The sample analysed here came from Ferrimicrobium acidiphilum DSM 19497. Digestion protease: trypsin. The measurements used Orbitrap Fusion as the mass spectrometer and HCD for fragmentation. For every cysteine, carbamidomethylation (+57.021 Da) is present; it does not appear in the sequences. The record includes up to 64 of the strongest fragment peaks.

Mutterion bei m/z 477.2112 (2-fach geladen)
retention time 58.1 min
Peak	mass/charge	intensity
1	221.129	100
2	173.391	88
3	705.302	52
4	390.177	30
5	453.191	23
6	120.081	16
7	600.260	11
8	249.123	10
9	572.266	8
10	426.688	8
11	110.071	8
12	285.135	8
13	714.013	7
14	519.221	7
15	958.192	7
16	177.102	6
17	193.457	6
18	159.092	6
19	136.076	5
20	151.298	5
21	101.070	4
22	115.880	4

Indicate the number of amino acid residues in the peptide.
It contains 7 residues.

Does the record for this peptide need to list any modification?
No reportable modification.

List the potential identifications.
{"TFWEHFS": "confident"}

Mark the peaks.
110.071 [Imm-H] | 120.081 [Imm-F] | 159.092 [Imm-W] | 221.129 [a2] | 249.123 [b2] | 285.135 [internal HF] | 390.177 [y3] | 426.688 [y6^2+] | 453.191 [internal WEH] | 519.221 [y4] | 600.260 [internal FWEH] | 705.302 [y5]

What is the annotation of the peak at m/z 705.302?
The signal at m/z 705.302 is annotated y5: the last 5 residues (WEHFS), charge 1+.

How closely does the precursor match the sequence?
-0.1 ppm, based on a calculated m/z of 477.2112.

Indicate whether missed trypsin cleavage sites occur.
Zero missed sites.

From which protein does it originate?
Cytochrome c oxidase subunit 1 (ctaD2, A0A0D8FS82), residues 111 to 117.